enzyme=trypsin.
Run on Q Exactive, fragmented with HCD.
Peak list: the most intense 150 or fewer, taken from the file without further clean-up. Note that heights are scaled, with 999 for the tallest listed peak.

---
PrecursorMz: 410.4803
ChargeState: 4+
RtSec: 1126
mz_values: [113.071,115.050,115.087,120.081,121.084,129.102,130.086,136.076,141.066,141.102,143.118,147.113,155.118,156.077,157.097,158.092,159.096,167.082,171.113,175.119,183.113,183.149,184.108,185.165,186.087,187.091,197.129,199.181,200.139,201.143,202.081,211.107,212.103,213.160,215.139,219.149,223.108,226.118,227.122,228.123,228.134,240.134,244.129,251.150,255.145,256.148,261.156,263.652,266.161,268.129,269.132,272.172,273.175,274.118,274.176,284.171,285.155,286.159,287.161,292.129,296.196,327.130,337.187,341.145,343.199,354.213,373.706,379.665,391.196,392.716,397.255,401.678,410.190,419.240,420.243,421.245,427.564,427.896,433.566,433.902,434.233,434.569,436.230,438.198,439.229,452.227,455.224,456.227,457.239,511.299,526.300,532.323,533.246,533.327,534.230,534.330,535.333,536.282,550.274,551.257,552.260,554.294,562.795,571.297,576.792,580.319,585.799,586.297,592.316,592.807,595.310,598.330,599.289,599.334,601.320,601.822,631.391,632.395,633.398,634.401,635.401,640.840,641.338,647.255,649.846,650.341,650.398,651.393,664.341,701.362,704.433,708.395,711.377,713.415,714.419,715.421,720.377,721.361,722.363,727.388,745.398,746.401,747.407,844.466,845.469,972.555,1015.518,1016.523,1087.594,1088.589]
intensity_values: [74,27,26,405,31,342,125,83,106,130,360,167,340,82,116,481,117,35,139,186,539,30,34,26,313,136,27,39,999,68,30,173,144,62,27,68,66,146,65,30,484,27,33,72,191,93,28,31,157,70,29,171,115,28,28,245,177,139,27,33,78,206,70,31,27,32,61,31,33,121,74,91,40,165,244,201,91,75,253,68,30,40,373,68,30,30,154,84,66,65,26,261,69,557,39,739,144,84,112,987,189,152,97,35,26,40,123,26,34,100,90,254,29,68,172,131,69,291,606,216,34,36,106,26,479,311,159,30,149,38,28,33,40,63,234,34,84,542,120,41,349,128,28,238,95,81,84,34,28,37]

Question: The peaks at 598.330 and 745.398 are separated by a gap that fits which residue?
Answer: Observed 147.068, residue mass 147.068, matched to phenylalanine (F).

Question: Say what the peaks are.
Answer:
mz,ion
120.08,imm F
121.08,imm F iso1
129.10,y1-H2O
130.09,y1-NH3
147.11,y1
200.14,a2
201.14,a2 iso1
211.11,b2-NH3
228.13,b2
266.16,y2-H2O
284.17,y2
327.13,internal-PND
343.20,internal-DKV
397.26,y3
433.57,y11+++
433.90,y11+++ iso1
434.23,y11+++ iso2
434.57,y11+++ iso3
439.23,internal-NIPN
452.23,internal-SNLH
455.22,internal-PNDK
456.23,internal-PNDK iso1
457.24,internal-NDKV
511.30,y4
554.29,internal-PNDKV
580.32,y5-H2O
592.32,y10-H2O++
592.81,y10-NH3++
598.33,y5
599.33,y5 iso1
601.32,y10++
601.82,y10++ iso1
640.84,y11-H2O++
641.34,y11-NH3++
649.85,y11++
701.36,internal-PNDKVF
727.39,y6-H2O
745.40,y6
746.40,y6 iso1
747.41,y6 iso2
844.47,y7
845.47,y7 iso1
972.56,y8
1087.59,y9
1088.59,y9 iso1

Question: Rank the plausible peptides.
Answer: LNIPNDKVFSNLHK, near certain, 99%

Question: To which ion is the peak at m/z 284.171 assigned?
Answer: m/z 284.171: y2, the last 2 residues (HK), charge 1+.